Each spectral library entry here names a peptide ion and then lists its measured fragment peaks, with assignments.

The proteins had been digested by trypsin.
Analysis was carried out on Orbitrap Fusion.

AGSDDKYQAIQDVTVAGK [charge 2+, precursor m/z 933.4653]
[173.4492 999]
[204.1333 385] = y2
[244.1284 122] = internal DK
[275.1701 632] = y3
[374.2385 192] = y4
[446.1515 273] = b5
[475.2869 316] = y5
[483.1031 99]
[483.1805 93]
[574.2452 259] = b6
[574.3538 236] = y6
[646.7869 145] = b12^2
[689.3824 156] = y7
[710.8943 195] = y13^2
[719.3035 212] = b7-H2O
[737.3068 403] = b7
[737.8502 160] = b14-H2O^2
[738.3323 196] = b14-NH3^2
[768.4081 206] = y14^2
[800.4080 108] = y8-NH3
[817.4396 343] = y8
[865.3665 300] = b8
[880.4457 126]
[915.4500 95]
[924.4588 132] = prec-H2O^2
[924.9523 275] = prec-NH3^2
[930.5212 185] = y9
[936.4041 294] = b9
[1001.5610 467] = y10
[1049.4868 254] = b10
[1079.5166 103]
[1111.6136 103] = y11-H2O
[1112.5874 165] = y11-NH3
[1129.6211 303] = y11
[1177.5499 101] = b11
[1292.6683 399] = y12
[1294.6946 99]
[1391.6307 124] = b13
[1592.7722 128]
[1662.8160 97]
Reliability: secure, 99%

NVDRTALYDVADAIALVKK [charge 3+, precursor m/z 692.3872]
[157.1326 155]
[175.1176 91]
[183.1478 121]
[186.1225 172] = a2
[275.2063 115] = y2
[279.0965 151] = internal YD
[288.2018 628]
[464.7932 123] = y9^2
[466.2515 251]
[467.2480 102]
[514.3279 93] = y10^2
[524.7557 400] = b9^2
[558.3958 329] = y5
[574.2908 134] = b10^2
[581.2783 133]
[639.3085 81]
[648.2986 202]
[657.3301 254] = b6
[667.3204 101] = b12^2
[671.4817 247] = y6
[704.3384 150]
[742.5180 201] = y7
[745.3518 92]
[753.3983 84]
[761.0408 105]
[763.3719 118]
[770.4137 525] = b7
[790.0490 213]
[827.0617 215]
[831.9022 177]
[835.3948 269]
[857.5443 577] = y8
[928.5818 681] = y9
[932.0177 80]
[933.4726 212] = b8
[982.4884 80]
[1027.6508 95] = y10
[1048.5037 999] = b9
[1142.6710 175] = y11
[1147.5741 142] = b10
Reliability: secure, 99%

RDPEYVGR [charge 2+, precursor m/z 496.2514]
[112.0865 52] = immonium R-NH3
[129.1018 176]
[130.0857 50]
[136.0753 72] = immonium Y
[144.1013 70]
[147.1123 73]
[157.1079 70] = y1-H2O
[158.0919 92] = y1-NH3
[173.4273 96]
[175.1184 285] = y1
[213.0865 72] = internal DP
[215.1133 104] = y2-NH3
[227.1119 55]
[255.1081 138] = b2-NH3
[272.1347 773] = b2
[360.6875 66] = y6^2
[390.1658 56] = internal PEY
[443.2541 51]
[468.5839 56]
[486.7709 105]
[487.2492 77] = prec-H2O^2
[487.7381 620] = prec-NH3^2
[489.9178 55]
[490.2483 68]
[494.2700 158] = y4
[498.2310 162] = b4
[540.2659 78]
[557.2664 58]
[575.3702 52]
[597.7763 45]
[598.2799 64]
[603.9595 79]
[661.2939 159] = b5
[702.3442 45]
[720.3651 999] = y6
[732.3644 61] = a6
[760.3592 146] = b6
[764.3855 48]
[817.3810 123] = b7
[835.3923 117] = y7
Reliability: secure, 99%

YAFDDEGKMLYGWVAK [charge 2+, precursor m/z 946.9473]
[159.0906 374] = immonium W
[173.4536 156]
[200.1383 151] = y2-H2O
[207.1116 536] = a2
[218.1487 887] = y2
[235.1064 588] = b2
[317.2170 517] = y3
[378.1277 223] = internal FDD
[497.2010 136] = b4
[503.2955 194] = y4
[560.3173 449] = y5
[594.2092 174]
[612.2266 184] = b5
[698.8508 240] = y12^2
[723.3796 560] = y6
[741.2721 159] = b6
[756.3595 219] = y13^2
[756.8624 243] = y13^2 iso1
[775.3453 119]
[788.8369 113] = b13^2
[829.8958 999] = y14^2
[836.4566 445] = y7
[865.4171 369] = y15^2
[926.3863 141] = b8
[937.9326 148] = prec-H2O^2
[938.4423 218] = prec-H2O^2 iso1
[967.5034 585] = y8
[1057.4264 227] = b9
[1095.5902 166] = y9
[1152.6140 609] = y10
[1170.5099 314] = b10
[1281.6613 268] = y11
[1333.5710 152] = b11
[1390.5981 190] = b12
[1391.6001 241] = b12 iso1
[1396.6768 247] = y12
[1511.7107 292] = y13
[1513.7025 154]
[1658.7683 148] = y14
[1675.7501 117] = b14
Reliability: secure, 99%